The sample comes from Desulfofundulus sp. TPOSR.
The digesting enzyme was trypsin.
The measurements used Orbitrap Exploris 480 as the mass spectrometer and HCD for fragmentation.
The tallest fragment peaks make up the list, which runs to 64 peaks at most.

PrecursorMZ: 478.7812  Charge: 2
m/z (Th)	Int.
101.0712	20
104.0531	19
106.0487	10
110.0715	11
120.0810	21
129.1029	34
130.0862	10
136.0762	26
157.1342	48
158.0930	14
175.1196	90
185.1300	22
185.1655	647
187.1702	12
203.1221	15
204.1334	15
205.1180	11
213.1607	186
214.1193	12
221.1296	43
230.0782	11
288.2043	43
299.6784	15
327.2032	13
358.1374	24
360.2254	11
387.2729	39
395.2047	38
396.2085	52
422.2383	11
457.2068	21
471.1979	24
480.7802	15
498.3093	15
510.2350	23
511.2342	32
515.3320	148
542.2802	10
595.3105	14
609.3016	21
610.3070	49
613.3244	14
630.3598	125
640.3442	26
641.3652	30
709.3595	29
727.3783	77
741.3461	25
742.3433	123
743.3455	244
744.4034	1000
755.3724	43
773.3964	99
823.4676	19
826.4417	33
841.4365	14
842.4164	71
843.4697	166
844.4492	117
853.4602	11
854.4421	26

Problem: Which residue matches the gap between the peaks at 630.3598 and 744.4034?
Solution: The separation is 114.0436, consistent with asparagine (N) at residue mass 114.0429.

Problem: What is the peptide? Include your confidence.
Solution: {"LVNDQVLR": "secure"}

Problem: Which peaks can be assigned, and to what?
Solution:
101.0712  Imm-Q
158.0930  y1-NH3
175.1196  y1
185.1655  a2
213.1607  b2
214.1193  int(VN)
230.0782  int(ND)
288.2043  y2
327.2032  b3
358.1374  int(NDQ)
387.2729  y3
422.2383  y7^2+
457.2068  int(VNDQ)
498.3093  y4-NH3
515.3320  y4
630.3598  y5
727.3783  y6-NH3
744.4034  y6
826.4417  y7-NH3
843.4697  y7

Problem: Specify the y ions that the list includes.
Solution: y1, y2, y3, y4, y5, y6 and y7.

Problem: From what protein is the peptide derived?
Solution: Nicotinate-nucleotide--dimethylbenzimidazole phosphoribosyltransferase (cobT, A0A1M6EZJ1, Desulfofundulus thermosubterraneus), residues 203 to 210.

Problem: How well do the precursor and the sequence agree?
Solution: Calculated m/z: 478.7798; error: +2.9 ppm.